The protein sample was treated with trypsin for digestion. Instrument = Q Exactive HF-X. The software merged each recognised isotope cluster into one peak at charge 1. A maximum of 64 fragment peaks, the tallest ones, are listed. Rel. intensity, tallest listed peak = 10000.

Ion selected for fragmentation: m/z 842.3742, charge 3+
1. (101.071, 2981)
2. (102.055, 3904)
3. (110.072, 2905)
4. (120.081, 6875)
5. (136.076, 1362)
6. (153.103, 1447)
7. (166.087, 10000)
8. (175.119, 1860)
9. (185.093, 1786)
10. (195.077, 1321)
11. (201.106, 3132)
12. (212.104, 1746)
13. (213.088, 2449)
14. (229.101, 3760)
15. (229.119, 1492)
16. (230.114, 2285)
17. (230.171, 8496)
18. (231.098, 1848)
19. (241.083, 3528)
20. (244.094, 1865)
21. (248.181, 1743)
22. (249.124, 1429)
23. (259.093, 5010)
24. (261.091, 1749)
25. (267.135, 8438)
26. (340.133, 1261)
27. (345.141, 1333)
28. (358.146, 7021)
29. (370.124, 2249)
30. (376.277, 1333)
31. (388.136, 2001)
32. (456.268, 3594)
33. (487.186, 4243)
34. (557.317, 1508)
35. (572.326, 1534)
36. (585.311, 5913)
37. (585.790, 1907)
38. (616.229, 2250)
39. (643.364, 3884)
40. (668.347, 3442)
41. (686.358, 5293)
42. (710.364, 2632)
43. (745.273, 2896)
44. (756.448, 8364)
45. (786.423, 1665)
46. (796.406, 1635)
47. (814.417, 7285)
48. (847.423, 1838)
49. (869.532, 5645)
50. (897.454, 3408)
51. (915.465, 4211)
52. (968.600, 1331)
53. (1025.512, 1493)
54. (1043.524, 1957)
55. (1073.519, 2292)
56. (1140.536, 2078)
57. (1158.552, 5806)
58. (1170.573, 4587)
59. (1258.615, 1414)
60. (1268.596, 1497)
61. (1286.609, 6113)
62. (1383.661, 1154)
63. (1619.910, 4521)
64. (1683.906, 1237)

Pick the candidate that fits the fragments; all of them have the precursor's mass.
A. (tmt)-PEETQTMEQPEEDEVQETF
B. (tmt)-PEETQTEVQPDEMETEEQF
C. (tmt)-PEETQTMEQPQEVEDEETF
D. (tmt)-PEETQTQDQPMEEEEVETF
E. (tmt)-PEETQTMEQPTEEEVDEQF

Best fit: D
The matched b and y ions number 7 for A, 6 for B, 7 for C, 11 for D and 6 for E.

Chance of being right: 98%
Matched peaks: 166.087 is y1; 267.135 is y2; 456.268 is b2; 585.311 is b3; 686.358 is b4; 814.417 is b5; 915.465 is b6; 1043.524 is b7; 1158.552 is b8; 1286.609 is b9; 1383.661 is b10; 249.124 is y2-H2O; 668.347 is b4-H2O; 796.406 is b5-H2O; 897.454 is b6-H2O; 1025.512 is b7-H2O; 1140.536 is b8-H2O; 1268.596 is b9-H2O; 557.317 is a3; 786.423 is a5; 1258.615 is a9; 201.106 is int(PM-CO); 212.104 is int(TQ-H2O); 213.088 is int(ET-H2O); 229.101 is int(PM); 229.119 is int(EV); 230.114 is int(TQ); 231.098 is int(ET); 241.083 is int(EE-H2O); 244.094 is int(QD); 259.093 is int(EE); 261.091 is int(ME); 340.133 is int(PME-H2O); 345.141 is int(TQD); 358.146 is int(PME); 370.124 is int(EEE-H2O); 388.136 is int(EEE); 487.186 is int(PMEE); 616.229 is int(PMEEE); 745.273 is int(PMEEEE); 101.071 is imm(Q); 102.055 is imm(E); 120.081 is imm(F); 230.171 is cleaved tag